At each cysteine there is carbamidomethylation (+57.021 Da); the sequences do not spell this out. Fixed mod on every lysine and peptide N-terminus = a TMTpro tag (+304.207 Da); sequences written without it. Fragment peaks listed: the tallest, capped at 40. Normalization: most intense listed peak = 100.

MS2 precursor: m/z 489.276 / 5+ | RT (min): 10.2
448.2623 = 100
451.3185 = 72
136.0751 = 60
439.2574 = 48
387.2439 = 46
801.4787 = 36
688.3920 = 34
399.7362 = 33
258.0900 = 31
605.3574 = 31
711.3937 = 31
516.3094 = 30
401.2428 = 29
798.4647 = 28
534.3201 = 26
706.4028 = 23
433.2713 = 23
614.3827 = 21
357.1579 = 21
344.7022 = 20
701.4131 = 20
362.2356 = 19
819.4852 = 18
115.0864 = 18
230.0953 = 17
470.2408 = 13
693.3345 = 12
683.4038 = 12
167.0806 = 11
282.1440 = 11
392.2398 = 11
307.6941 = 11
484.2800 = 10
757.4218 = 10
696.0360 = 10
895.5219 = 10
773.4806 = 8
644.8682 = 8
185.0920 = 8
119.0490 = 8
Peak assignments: 448.2623 y5++, 451.3185 y1, 136.0751 Y immonium, 439.2574 y5-H2O++, 801.4787 b6-H2O, 688.3920 b5-H2O, 399.7362 y4++, 258.0900 internal PC, 605.3574 b4, 516.3094 b3-H2O, 798.4647 y4, 534.3201 b3, 706.4028 b5, 433.2713 b2, 614.3827 y2, 357.1579 internal PCV, 701.4131 y3, 362.2356 b1, 819.4852 b6, 230.0953 internal PC-CO, 470.2408 internal LPCV, 683.4038 y3-H2O, 167.0806 internal PS-H2O, 282.1440 internal PPS, 307.6941 y2++, 895.5219 y5, 185.0920 internal PS
Best hit: GATATLPCVLGTTPPSYK
How sure: 99%
Other candidates: none
Calculated mass: 2441.3485 Da
Matched intensity: 78%
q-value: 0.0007
Precursor neutral mass: 2441.344 Da

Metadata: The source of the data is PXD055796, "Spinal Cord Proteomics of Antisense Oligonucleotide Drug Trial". The specimen is from Homo sapiens. Conditions of this sample: run type: fraction series; material: spinal cord tissue; extract: high-pH reversed-phase peptide fraction; fraction: 23. The sample was digested using trypsin. Instrument: Orbitrap Astral; fragmentation: HCD.